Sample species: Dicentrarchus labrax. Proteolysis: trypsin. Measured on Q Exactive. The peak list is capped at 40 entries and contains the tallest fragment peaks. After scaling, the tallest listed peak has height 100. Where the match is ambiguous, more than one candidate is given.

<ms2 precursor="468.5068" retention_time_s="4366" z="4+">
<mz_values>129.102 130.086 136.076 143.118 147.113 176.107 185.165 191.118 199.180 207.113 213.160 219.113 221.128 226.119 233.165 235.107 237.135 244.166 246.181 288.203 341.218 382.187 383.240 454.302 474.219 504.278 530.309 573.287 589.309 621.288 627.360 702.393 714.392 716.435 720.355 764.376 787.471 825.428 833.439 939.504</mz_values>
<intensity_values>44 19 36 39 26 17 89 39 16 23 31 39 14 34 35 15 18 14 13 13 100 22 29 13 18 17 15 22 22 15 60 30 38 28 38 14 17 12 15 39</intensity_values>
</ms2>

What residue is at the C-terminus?
K (lysine).

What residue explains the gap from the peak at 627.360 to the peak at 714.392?
Here the gap is 87.032, a match for serine (S) with its residue mass of 87.032.

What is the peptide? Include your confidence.
* VLFTDKEVPQSPFHVK [0.99]

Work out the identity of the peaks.
129.10 y1-18, 130.09 y1-17, 147.11 y1, 185.17 a2, 213.16 b2, 246.18 y2, 382.19 internal PFH, 383.24 y3, 474.22 internal TDKE, 530.31 y4, 627.36 y5, 714.39 y6, 825.43 y7-17, 833.44 b7, 939.50 y8

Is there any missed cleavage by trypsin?
1: after K6.

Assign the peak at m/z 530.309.
The ion observed at m/z 530.309 is y4. It represents the last 4 residues (FHVK), charge 1+.

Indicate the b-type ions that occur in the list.
b2 and b7.

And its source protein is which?
Filamin B (flnbl, A0A8C4EKW6), residues 845 to 860 (other genes whose proteins hold it: 1).